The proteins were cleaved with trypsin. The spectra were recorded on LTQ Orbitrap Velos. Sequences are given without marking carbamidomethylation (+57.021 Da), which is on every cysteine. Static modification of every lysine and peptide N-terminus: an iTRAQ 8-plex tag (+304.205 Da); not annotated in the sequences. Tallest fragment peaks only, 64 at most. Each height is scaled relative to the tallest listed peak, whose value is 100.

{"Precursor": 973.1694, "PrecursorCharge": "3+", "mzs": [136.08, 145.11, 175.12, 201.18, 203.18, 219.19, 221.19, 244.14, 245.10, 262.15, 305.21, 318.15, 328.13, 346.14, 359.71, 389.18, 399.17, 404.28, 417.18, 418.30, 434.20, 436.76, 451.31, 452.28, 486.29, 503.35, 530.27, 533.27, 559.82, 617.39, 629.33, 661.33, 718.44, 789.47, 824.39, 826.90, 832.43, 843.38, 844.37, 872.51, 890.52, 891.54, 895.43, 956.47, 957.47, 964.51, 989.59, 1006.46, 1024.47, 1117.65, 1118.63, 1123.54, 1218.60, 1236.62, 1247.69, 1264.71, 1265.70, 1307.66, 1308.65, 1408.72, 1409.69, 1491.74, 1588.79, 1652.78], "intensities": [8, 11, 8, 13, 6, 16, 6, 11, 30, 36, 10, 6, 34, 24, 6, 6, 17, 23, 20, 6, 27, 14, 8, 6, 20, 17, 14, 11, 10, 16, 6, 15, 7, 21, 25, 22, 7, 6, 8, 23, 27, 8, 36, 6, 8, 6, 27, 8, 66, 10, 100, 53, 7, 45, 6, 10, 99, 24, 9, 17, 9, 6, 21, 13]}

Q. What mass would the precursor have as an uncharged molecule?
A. By the relation M = (m/z − 1.00728) × 3, M is 2916.486 Da.

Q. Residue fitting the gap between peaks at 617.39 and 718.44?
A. The observed gap, 101.05, agrees with the residue mass of threonine (T), 101.05.

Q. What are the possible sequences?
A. VVNTATVEFPM(ox)TALVEAYQVGN(deam)SR, probability 85% / VVNTATVEFP(ox)MTALVEAYQVGN(deam)SR, probability 10%

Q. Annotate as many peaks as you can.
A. 136.08 [immonium Y], 175.12 [y1], 244.14 [y2-H2O], 245.10 [int(PM(ox))], 262.15 [y2], 328.13 [int(PM(ox)T-H2O)], 346.14 [int(PM(ox)T)], 404.28 [b1], 417.18 [y4-NH3], 434.20 [y4], 503.35 [b2], 530.27 [int(PM(ox)TAL)], 533.27 [y5], 617.39 [b3], 629.33 [int(PM(ox)TALV)], 661.33 [y6], 718.44 [b4], 789.47 [b5], 824.39 [y7], 826.90 [y15++], 872.51 [b6-H2O], 890.52 [b6], 895.43 [y8], 989.59 [b7], 1006.46 [y9-H2O], 1024.47 [y9], 1118.63 [b8], 1123.54 [y10], 1218.60 [y11-H2O], 1236.62 [y11], 1247.69 [b9-H2O], 1265.70 [b9], 1307.66 [y12], 1408.72 [y13], 1491.74 [y14-CH4SO], 1588.79 [y15-CH4SO], 1652.78 [y15]

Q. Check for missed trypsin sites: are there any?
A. No missed sites.

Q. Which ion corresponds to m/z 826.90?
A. The signal at m/z 826.90 corresponds to y15++, namely the last 15 residues (PMTALVEAYQVGNSR), charge 2+.

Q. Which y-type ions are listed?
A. y1, y2, y4, y5, y6, y7, y8, y9, y10, y11, y12, y13 and y15.

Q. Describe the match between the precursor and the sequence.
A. +0.6 ppm, based on a calculated m/z of 973.1688.